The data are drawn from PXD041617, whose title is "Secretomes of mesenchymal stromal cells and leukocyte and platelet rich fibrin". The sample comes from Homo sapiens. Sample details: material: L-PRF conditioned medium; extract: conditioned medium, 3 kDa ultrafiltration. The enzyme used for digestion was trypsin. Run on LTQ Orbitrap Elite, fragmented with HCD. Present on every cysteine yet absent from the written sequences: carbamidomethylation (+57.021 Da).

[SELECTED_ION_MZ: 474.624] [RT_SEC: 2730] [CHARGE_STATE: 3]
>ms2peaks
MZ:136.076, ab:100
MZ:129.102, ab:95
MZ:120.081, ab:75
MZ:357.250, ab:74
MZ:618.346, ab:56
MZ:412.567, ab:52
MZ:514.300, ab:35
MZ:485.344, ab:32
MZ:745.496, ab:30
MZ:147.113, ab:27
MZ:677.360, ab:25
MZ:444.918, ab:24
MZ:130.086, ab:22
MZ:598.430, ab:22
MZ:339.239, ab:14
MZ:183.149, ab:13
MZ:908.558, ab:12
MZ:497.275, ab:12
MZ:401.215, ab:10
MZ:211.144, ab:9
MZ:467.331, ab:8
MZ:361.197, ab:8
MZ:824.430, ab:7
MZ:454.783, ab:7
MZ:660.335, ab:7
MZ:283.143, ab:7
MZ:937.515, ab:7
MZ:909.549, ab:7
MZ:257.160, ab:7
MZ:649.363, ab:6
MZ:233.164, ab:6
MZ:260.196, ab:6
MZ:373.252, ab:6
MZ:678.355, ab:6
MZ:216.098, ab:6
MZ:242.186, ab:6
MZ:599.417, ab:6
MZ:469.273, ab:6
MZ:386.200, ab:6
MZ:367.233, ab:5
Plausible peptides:
- KQSGLYFIKPLK	confident
Elemental formula: C69H112N16O16
Calculated monoisotopic mass: 1420.8442 Da
Matched intensity: 79%
Bonds covered: 9 of 11
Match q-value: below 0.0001
Protein: Fibrinogen gamma chain (FGG, P02679)
Taxon: Homo sapiens
Residues the ladder does not order: K1-Q2, S3-G4
Peak labels:
147.11 → y1 +K
260.20 → y2 +L
357.25 → y3 +P
485.34 → y4 +K
598.43 → y5 +I
745.50 → y6 +F
373.25 → y6++
908.56 → y7 +Y
454.78 → y7++
257.16 → b2 +KQ
401.22 → b4 +SG
514.30 → b5 +L
677.36 → b6 +Y
824.43 → b7 +F
937.52 → b8 +I
129.10 → y1-H2O
130.09 → y1-NH3
242.19 → y2-H2O
339.24 → y3-H2O
467.33 → y4-H2O
120.08 → b2-H2O++
497.28 → b5-NH3
660.34 → b6-NH3
649.36 → a6
183.15 → internal-PL-CO
211.14 → internal-PL
216.10 → internal-QS
386.20 → internal-QSGL
136.08 → Y immonium